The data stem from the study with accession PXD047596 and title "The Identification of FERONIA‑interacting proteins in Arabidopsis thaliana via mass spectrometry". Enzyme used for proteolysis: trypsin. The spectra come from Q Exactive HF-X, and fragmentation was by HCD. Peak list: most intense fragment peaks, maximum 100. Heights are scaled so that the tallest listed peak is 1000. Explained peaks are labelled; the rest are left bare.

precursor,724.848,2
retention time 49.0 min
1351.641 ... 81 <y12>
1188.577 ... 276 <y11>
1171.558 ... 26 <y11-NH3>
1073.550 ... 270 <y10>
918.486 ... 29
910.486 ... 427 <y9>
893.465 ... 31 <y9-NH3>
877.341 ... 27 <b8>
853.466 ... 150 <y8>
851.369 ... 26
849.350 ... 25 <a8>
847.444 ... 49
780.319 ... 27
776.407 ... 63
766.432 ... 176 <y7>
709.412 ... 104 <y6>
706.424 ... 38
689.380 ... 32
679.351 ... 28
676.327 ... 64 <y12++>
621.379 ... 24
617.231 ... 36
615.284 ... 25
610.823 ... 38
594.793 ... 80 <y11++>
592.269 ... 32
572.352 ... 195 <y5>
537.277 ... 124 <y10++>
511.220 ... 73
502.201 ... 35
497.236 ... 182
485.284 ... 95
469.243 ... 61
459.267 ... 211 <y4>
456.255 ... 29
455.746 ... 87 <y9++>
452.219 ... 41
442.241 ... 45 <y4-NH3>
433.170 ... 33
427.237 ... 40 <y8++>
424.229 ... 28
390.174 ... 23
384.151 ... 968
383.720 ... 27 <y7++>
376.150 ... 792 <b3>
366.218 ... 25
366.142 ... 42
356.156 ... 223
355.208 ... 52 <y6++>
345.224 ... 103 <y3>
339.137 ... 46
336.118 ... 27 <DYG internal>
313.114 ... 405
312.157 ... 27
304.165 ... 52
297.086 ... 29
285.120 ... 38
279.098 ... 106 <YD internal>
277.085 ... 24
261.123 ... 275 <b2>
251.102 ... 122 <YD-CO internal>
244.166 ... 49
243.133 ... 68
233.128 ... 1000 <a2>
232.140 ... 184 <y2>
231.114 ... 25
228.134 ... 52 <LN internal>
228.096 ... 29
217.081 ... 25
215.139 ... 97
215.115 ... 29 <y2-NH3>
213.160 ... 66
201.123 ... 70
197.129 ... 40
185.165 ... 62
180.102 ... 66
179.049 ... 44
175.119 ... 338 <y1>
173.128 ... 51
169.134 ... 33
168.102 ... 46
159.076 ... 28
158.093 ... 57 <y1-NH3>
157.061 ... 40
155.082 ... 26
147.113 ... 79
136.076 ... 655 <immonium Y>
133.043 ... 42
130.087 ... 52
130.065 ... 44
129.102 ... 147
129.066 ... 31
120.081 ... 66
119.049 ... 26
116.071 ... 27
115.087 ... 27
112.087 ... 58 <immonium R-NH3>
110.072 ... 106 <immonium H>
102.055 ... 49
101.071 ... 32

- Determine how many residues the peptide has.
  13 residues.

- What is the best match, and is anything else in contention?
  PYDYGSGHLNLGR
Assignment confidence: 0.99
Competing matches: none